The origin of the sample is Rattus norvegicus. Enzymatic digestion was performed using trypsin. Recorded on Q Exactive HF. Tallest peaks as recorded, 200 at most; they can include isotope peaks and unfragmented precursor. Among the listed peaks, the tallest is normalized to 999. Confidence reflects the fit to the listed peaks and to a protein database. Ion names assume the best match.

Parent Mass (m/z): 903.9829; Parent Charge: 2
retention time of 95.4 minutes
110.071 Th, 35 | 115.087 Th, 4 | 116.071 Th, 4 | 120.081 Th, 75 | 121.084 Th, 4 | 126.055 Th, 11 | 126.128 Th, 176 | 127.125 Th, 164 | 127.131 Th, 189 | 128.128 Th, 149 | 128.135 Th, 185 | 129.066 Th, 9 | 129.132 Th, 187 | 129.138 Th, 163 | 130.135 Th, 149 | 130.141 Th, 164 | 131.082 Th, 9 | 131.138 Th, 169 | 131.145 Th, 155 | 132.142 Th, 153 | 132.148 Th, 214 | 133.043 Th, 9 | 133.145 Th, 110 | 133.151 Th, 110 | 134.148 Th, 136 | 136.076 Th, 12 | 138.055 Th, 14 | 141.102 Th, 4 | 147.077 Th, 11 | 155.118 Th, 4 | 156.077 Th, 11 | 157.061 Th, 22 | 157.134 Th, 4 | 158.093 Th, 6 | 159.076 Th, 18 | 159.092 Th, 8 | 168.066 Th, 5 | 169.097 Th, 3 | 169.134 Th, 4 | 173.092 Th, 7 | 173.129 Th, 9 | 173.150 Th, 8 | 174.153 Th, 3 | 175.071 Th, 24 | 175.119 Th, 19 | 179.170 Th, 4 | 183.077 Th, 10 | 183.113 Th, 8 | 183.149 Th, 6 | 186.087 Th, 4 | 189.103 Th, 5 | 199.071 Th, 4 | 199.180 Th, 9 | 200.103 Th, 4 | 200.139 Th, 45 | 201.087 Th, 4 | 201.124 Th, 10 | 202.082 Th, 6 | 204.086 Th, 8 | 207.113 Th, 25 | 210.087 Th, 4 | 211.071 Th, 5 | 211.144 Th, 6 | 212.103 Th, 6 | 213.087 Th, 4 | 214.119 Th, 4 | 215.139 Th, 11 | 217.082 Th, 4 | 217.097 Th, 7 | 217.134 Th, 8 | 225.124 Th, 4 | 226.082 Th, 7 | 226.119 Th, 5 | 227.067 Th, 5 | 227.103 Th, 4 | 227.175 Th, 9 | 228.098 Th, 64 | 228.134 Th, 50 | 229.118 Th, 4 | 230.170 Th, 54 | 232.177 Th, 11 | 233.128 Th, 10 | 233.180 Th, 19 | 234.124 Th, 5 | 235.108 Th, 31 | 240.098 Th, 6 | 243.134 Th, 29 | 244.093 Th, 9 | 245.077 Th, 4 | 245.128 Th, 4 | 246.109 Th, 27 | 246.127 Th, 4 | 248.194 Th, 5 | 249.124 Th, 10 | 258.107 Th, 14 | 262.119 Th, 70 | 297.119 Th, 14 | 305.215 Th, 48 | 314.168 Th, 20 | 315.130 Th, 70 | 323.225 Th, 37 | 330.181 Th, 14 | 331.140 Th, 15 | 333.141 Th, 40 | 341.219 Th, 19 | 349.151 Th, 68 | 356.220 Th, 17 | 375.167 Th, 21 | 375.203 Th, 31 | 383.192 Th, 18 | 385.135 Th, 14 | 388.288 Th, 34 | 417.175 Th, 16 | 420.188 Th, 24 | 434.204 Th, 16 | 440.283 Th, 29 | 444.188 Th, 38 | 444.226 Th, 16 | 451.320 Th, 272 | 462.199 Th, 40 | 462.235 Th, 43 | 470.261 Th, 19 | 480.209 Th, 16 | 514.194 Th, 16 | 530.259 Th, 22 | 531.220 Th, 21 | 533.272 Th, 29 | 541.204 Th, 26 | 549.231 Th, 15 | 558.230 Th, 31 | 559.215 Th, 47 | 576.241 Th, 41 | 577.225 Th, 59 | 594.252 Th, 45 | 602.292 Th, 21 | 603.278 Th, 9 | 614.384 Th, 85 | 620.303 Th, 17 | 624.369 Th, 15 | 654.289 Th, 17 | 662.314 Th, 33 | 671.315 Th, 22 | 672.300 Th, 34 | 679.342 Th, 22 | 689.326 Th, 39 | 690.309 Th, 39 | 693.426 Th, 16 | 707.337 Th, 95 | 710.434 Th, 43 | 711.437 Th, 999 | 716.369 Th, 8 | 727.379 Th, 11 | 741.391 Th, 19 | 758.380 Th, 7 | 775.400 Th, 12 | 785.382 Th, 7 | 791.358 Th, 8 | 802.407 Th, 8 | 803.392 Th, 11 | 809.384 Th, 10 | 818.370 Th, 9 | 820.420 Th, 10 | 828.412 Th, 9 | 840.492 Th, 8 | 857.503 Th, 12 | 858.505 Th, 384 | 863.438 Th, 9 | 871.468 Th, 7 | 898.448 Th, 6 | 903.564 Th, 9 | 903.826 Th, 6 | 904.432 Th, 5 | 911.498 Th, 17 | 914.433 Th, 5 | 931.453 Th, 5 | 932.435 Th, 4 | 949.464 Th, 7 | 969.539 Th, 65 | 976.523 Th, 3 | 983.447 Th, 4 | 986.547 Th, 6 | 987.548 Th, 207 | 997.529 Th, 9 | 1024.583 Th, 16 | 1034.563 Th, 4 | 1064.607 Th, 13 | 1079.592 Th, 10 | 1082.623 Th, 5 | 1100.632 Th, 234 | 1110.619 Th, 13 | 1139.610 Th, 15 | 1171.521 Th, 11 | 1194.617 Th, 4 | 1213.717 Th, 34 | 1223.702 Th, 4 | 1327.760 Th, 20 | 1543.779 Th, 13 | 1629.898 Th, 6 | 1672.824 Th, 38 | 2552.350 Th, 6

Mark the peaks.
y1 451.320 | y2 614.384 | y3 711.437 | y4 858.505 | y5 987.548 | y6 1100.632 | y7 1213.717 | y8 1327.760 | b2 175.071 | b3 246.109 | b4 333.141 | b5 480.209 | b6 594.252 | b7 707.337 | b8 820.420 | b9 949.464 | y3-H2O 693.426 | y4-H2O 840.492 | y5-H2O 969.539 | y6-H2O 1082.623 | b2-H2O 157.061 | b3-H2O 228.098 | b4-H2O 315.130 | b5-H2O 462.199 | b6-H2O 576.241 | b6-NH3 577.225 | b7-H2O 689.326 | b7-NH3 690.309 | b8-H2O 802.407 | b8-NH3 803.392 | b9-H2O 931.453 | b9-NH3 932.435 | a2 147.077 | a7 679.342 | int. SA-CO 131.082 | int. SA 159.076 | int. II-CO 199.180 | int. NI-CO 200.139 | int. SF-CO 207.113 | int. IE-CO 215.139 | int. SF-H2O 217.097 | int. FP-CO 217.134 | int. IE-H2O 225.124 | int. II 227.175 | int. NI 228.134 | int. FN-CO 234.124 | int. SF 235.108 | int. IE 243.134 | int. FP 245.128 | int. FN 262.119 | int. SFN-H2O 331.140 | int. NII 341.219 | int. SFN 349.151 | int. IIE 356.220 | int. FNI 375.203 | int. ASFN 420.188 | int. SFNI 462.235 | int. NIIE 470.261 | Imm-F 120.081 | Imm-Y 136.076 | tag ion 305.215 | reporter ion 126.128 | reporter ion 127.125 | reporter ion 127.131 | reporter ion 128.128 | reporter ion 128.135 | reporter ion 129.132 | reporter ion 129.138 | reporter ion 130.135 | reporter ion 130.141 | reporter ion 131.138 | reporter ion 131.145 | reporter ion 132.142 | reporter ion 132.148 | reporter ion 133.145 | reporter ion 133.151 | reporter ion 134.148 | Imm-F isotope 121.084

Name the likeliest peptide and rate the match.
SSASFNIIEFPYK[TMTpro], confident

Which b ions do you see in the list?
b2, b3, b4, b5, b6, b7, b8 and b9.

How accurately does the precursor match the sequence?
Against the calculated m/z of 903.9835, the error is -0.7 ppm.

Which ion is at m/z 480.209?
What appears at m/z 480.209 is b5, namely the first 5 residues (SSASF), charge 1+.

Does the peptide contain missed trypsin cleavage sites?
No missed sites.